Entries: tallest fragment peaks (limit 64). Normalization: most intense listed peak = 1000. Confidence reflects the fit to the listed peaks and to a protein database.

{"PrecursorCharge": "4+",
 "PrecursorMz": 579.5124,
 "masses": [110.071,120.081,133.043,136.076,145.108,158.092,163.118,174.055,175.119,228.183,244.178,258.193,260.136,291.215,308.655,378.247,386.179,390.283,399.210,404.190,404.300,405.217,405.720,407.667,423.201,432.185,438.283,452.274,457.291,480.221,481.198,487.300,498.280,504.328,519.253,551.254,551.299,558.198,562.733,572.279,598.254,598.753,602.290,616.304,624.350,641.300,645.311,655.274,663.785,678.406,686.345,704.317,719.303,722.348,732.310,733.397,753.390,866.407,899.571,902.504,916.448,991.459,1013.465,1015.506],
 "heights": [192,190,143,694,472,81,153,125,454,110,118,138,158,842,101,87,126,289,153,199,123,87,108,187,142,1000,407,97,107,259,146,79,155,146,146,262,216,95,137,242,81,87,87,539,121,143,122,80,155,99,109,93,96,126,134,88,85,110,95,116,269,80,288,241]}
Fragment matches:
  110.07 immonium H
  120.08 immonium F
  133.04 immonium C(cam)
  136.08 immonium Y
  145.11 cleaved tag
  158.09 y1-NH3
  175.12 y1
  308.66 y6²⁺
  407.67 b5²⁺
  481.20 b6²⁺
  519.25 y5
  562.73 b7²⁺
  598.25 b8²⁺
  598.75 b8²⁺ isotope
  616.30 y6
  655.27 b10²⁺
  719.30 b11²⁺
Ranked matches:
- (+144.10)-ENEC(+57.02)HFYAGGQVYPGEASR (confidence 0.99)
Elemental formula: C97[13C]3H143N28[15N]O33S; Error: +0.4 ppm; Organism: Mus musculus; Measured neutral mass: 2314.020 Da; Order not shown by the fragments: E1-H5, V12-Y13, G15-S18

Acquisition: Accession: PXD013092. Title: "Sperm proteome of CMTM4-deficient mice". Taxonomy: Mus musculus. Experimental condition: material: sperm; itraq mix: Cmtm4 knockout and wild type. Proteolytic enzyme: trypsin. Instrument of acquisition: Q Exactive.